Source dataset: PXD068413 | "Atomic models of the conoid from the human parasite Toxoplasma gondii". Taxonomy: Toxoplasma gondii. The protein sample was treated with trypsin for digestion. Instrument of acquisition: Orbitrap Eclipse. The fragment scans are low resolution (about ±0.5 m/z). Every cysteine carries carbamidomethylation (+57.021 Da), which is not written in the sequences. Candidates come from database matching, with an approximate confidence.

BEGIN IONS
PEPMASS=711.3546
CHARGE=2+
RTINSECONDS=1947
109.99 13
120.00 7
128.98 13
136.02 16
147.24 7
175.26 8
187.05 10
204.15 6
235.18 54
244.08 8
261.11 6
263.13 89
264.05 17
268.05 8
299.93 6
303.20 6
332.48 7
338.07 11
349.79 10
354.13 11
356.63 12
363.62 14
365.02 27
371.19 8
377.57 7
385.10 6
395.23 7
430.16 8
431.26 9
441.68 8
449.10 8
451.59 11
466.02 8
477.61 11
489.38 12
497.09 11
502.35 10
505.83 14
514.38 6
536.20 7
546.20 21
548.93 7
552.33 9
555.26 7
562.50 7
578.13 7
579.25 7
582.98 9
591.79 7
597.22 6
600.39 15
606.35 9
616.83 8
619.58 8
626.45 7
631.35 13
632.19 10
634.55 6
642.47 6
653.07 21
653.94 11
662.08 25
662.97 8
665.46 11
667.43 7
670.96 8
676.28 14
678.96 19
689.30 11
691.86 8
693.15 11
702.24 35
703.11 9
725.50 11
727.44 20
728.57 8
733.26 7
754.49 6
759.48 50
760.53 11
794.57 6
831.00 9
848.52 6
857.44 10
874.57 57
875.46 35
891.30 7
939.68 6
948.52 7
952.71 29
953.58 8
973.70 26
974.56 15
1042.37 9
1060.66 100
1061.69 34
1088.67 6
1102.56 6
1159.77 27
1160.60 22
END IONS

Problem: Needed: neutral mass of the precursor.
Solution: The expression (m/z − 1.00728) × 2 evaluates to 1420.695 Da.

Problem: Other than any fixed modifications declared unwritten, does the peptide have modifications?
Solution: No, nothing to report.

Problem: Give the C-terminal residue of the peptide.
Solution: That is arginine (R).

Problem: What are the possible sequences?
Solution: VYVSVDGAEQAQR 99%

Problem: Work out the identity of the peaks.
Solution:
1060.66  y10
263.13  b2
874.57  y8
235.18  a2
759.48  y7
875.46  y8+i
1061.69  y10+i
1159.77  y11
973.70  y9
662.08  y12(2+)
1160.60  y11+i
136.02  Y immonium
974.56  y9+i
631.35  y5
760.53  y7+i
502.35  y4
857.44  y8-NH3
431.26  b4-H2O
175.26  y1
1102.56  b11-NH3
303.20  y2

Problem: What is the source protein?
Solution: Ribosome-binding factor A (TGME49_298040, S8F8G9), residues 424 to 436.

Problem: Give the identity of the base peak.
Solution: The peak at m/z 1060.66 is y10: the last 10 residues (SVDGAEQAQR), charge 1+.

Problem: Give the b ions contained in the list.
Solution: b2.

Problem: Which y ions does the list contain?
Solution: y1, y2, y4, y5, y7, y8, y9, y10, y11 and y12.